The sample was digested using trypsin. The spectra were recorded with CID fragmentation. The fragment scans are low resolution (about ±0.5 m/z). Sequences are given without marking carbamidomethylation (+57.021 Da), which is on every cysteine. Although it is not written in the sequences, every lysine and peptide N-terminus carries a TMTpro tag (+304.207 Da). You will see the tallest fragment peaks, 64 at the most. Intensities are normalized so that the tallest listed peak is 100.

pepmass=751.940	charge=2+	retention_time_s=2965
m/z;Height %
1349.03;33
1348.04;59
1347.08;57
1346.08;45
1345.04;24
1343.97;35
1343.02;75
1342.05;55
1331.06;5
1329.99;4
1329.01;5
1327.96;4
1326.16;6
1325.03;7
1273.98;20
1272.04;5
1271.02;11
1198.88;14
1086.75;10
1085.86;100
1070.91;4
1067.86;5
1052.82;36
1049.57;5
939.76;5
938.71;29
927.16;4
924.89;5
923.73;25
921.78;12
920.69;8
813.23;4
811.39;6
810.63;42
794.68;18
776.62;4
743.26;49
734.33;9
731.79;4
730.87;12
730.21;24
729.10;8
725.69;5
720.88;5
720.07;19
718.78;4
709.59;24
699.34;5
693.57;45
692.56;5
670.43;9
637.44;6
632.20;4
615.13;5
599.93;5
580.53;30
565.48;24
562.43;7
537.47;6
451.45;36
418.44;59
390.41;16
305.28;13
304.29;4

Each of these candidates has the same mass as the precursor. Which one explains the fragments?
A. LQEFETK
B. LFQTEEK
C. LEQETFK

Answer: B
The matched b and y ions number 4 for A, 12 for B and 5 for C.

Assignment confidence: 0.95
Peak annotations: 1085.86 (y6) | 418.44 (b1) | 743.26 (p-H2O^2+) | 693.57 (b3) | 810.63 (y4) | 1052.82 (b6) | 451.45 (y1) | 580.53 (y2) | 938.71 (y5) | 923.73 (b5) | 709.59 (y3) | 565.48 (b2) | 794.68 (b4) | 390.41 (a1) | 1086.75 (y6 M+1) | 920.69 (y5-H2O) | 562.43 (y2-H2O) | 537.47 (a2) | 939.76 (y5 M+1) | 692.56 (y3-NH3) | 1067.86 (y6-H2O) | 924.89 (b5 M+1) | 776.62 (b4-H2O)